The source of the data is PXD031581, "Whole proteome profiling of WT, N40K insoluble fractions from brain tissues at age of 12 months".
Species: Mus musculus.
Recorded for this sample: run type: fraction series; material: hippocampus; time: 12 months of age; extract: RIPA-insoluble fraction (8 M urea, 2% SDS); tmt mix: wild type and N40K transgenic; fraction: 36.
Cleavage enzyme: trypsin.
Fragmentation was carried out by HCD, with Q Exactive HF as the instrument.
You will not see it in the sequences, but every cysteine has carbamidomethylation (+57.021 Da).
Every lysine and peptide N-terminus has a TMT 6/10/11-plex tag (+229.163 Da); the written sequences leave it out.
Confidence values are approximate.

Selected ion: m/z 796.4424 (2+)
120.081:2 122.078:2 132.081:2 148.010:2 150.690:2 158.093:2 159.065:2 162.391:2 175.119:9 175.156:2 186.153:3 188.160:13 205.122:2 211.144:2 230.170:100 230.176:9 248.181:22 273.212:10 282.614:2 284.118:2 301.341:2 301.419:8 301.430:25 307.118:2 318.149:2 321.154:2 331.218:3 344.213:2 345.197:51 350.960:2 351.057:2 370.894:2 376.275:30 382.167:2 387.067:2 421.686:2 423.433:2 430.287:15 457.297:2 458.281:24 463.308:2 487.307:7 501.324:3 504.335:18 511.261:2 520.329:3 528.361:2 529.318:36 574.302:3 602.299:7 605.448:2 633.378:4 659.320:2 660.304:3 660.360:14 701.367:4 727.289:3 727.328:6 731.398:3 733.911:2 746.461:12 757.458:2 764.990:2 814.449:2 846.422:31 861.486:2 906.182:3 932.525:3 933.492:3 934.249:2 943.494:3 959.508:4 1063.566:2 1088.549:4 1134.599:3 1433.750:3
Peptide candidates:
  DLAMADLEQK | 0.99
PTMs: only the fixed ones
Formula: C63[13C]8H120N14[15N]2O22S
Precursor error: +0.6 ppm
Cleavages seen: 9 of 9
Protein: TNF receptor-associated factor 2 (Traf2, P39429)
Taxon: Mus musculus
Neutral mass: 1590.870 Da
Peak identities: cleaved tag (230.17); b1 (345.20); b3 (529.32); b6 (846.42); y1 (376.28); b2 (458.28); y2 (504.34); a2 (430.29); b4 (660.36); y4 (746.46); y2-NH3 (487.31); y3 (633.38); b8 (1088.55); b7 (959.51); a3 (501.32); y6 (932.53); b5 (731.40); y8 (1134.60); y7 (1063.57); y5 (861.49)